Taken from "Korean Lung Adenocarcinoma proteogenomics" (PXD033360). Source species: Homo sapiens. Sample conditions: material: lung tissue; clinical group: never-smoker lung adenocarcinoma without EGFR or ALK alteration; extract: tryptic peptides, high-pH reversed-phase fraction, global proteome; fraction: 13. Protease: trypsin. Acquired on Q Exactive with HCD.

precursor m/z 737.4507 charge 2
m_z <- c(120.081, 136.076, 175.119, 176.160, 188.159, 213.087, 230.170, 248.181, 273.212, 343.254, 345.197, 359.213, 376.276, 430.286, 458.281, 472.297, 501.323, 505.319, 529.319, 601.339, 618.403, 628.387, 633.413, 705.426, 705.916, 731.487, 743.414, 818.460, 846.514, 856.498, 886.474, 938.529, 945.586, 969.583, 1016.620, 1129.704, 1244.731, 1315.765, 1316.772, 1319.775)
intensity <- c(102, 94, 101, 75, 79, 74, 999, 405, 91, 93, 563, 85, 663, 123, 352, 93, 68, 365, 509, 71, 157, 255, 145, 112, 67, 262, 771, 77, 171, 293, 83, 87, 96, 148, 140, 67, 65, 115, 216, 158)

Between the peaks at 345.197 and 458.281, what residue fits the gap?
Observed 113.084, residue mass 113.084, matched to leucine or isoleucine (L/I).

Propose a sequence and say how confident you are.
[TMT6plex]-DLAVDLIEK[TMT6plex] 0.99

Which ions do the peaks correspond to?
230.170 whole tag; 345.197 b(1); 376.276 y(1); 430.286 a(2); 458.281 b(2); 501.323 a(3); 505.319 y(2); 529.319 b(3); 618.403 y(3); 628.387 b(4); 731.487 y(4); 743.414 b(5); 846.514 y(5); 856.498 b(6); 945.586 y(6); 969.583 b(7); 1016.620 y(7); 1129.704 y(8)

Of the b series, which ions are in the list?
b1, b2, b3, b4, b5, b6 and b7.

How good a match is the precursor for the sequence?
m/z (calc) = 737.4501; error = +0.9 ppm.

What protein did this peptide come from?
Zinc finger ZZ-type and EF-hand domain-containing protein 1 (ZZEF1, O43149), residues 988 to 996.

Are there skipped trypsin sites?
It has none.